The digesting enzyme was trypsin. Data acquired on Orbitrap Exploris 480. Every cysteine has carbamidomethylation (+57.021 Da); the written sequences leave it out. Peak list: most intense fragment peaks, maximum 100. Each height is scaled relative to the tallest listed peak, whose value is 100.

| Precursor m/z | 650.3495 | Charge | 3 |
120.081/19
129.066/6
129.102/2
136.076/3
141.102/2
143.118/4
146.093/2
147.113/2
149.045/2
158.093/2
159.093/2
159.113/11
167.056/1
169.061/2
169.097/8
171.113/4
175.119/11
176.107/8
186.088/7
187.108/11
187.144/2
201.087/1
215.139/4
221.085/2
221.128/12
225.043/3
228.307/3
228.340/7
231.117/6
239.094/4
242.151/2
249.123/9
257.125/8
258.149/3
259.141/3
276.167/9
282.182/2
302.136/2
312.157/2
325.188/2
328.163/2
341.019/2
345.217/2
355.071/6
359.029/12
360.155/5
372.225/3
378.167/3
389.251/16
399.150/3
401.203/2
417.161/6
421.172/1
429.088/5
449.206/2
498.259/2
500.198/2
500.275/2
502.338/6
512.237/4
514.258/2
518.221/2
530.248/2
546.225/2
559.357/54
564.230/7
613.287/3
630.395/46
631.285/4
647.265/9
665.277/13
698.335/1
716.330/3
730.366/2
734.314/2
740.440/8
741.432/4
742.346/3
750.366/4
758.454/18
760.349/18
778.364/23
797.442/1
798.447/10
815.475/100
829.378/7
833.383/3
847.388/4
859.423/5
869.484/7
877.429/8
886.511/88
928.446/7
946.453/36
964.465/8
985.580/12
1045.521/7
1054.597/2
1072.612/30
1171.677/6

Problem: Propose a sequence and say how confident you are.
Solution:
* FTEADTLVSVAGQAGILTR 0.99

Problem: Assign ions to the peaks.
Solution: y1+ at 175.12, y2+ at 276.17, y3+ at 389.25, y4+ at 502.34, y5+ at 559.36, y6+ at 630.40, y7+ at 758.45, y8+ at 815.48, y9+ at 886.51, y10+ at 985.58, y11+ at 1072.61, y12+ at 1171.68, b2+ at 249.12, b3+ at 378.17, b4+ at 449.21, b5+ at 564.23, b6+ at 665.28, b7+ at 778.36, b8+ at 877.43, b9+ at 964.47, y1-NH3+ at 158.09, y2-NH3+ at 259.14, y3-NH3+ at 372.23, y7-H2O+ at 740.44, y7-NH3+ at 741.43, y8-NH3+ at 798.45, y9-NH3+ at 869.48, y11-H2O+ at 1054.60, b3-H2O+ at 360.16, b5-H2O+ at 546.23, b6-H2O+ at 647.27, b7-H2O+ at 760.35, b8-H2O+ at 859.42, b9-H2O+ at 946.45, b10-H2O+ at 1045.52, a2+ at 221.13, a7+ at 750.37, AG internal at 129.07, VA-CO internal at 143.12, VS-CO internal at 159.11, VS-H2O internal at 169.10, VA internal at 171.11, GQ internal at 186.09, VS internal at 187.11, TL-CO internal at 187.14, EA internal at 201.09, TL internal at 215.14, AGI internal at 242.15, AGQ internal at 257.13, TEA internal at 302.14, AGQA internal at 328.16, ADTL internal at 401.20, TEAD internal at 417.16, immonium F at 120.08

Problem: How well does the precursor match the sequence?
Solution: Expected m/z 650.3495; deviation +0.1 ppm.

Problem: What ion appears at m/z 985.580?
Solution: Peak at m/z 985.580, assigned y10+: the last 10 residues (VAGQAGILTR), charge 1+.